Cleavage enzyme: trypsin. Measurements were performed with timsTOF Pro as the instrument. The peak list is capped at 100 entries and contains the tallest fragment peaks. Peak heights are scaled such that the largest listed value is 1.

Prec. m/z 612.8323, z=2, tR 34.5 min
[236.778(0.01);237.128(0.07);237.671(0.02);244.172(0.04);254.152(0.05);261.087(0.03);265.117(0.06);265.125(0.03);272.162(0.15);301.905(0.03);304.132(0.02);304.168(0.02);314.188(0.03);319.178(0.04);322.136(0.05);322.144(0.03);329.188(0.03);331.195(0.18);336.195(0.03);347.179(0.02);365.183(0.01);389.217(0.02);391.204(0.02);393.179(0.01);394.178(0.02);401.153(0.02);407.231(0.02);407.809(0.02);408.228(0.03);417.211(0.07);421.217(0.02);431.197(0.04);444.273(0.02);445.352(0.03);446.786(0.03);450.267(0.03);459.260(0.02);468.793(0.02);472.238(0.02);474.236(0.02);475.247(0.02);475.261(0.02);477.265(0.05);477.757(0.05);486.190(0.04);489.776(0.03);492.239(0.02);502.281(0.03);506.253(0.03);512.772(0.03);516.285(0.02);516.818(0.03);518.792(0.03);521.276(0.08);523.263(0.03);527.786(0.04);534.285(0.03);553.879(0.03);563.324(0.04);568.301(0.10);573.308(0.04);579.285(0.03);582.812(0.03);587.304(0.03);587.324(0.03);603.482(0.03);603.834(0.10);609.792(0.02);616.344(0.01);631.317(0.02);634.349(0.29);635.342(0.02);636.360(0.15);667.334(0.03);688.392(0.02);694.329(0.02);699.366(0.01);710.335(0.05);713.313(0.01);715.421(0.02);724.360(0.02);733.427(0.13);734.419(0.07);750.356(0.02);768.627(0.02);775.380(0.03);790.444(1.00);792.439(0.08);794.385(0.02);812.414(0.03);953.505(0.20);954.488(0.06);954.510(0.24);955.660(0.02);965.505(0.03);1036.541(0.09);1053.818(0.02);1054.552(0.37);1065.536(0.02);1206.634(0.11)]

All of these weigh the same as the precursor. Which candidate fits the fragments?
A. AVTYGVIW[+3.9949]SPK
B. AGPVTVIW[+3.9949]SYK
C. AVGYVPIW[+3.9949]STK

Chosen: A (AVTYGVIW[+3.9949]SPK). b and y ions matched: 11 for A, 0 for B and 4 for C.

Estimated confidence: very likely
Ions assigned: 254.152 -> b3-H2O; 265.117 -> internal TY; 272.162 -> b3; 304.168 -> internal IW[+3.9949]; 331.195 -> y3; 417.211 -> b4-H2O; 474.236 -> b5-H2O; 477.265 -> y8 2+; 492.239 -> b5; 521.276 -> y4; 527.786 -> y9 2+; 568.301 -> y10-H2O 2+; 573.308 -> b6-H2O; 603.834 -> p-H2O 2+; 616.344 -> y5-H2O; 634.349 -> y5; 715.421 -> y6-H2O; 733.427 -> y6; 790.444 -> y7; 953.505 -> y8; 1036.541 -> y9-H2O; 1054.552 -> y9